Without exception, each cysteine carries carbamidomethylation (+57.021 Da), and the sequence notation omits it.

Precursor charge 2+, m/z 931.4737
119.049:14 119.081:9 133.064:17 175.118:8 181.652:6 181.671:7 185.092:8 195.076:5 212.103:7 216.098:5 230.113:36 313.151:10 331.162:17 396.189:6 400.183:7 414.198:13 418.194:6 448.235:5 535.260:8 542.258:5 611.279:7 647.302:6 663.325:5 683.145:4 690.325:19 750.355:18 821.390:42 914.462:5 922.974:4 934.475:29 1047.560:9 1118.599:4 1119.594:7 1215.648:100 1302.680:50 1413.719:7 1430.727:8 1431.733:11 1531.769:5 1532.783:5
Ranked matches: {"TQTTQSPALIASQSSWR": 0.99}
Calculated monoisotopic mass: 1860.9330 Da | Explained intensity: 79% | Backbone bonds with an ion: 14 of 16 | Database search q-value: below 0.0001 | Protein: Conserved protein (Rv0760c, I6WZD7) | Protein's organism: Mycobacterium tuberculosis
Assignments: {"y1": 175.118, "internal SP": 185.092, "b2-H2O": 212.103, "internal QS": 216.098, "b2": 230.113, "b3-H2O": 313.151, "b3": 331.162, "b4-H2O": 414.198, "internal TTQS": 418.194, "y3": 448.235, "y4": 535.260, "b5-H2O": 542.258, "b6": 647.302, "y5": 663.325, "y6": 750.355, "y7": 821.390, "precursor-NH3^2": 922.974, "y8": 934.475, "y9": 1047.560, "y10": 1118.599, "y11": 1215.648, "y12": 1302.680, "y13-NH3": 1413.719, "y13": 1430.727, "y13 iso1": 1431.733, "y14": 1531.769, "y14 iso1": 1532.783}

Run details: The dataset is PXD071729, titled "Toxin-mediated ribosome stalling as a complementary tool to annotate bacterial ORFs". Sample organism: Mycobacterium tuberculosis H37Rv. The enzyme used for digestion was trypsin. Mass spectrometer used: Orbitrap Eclipse.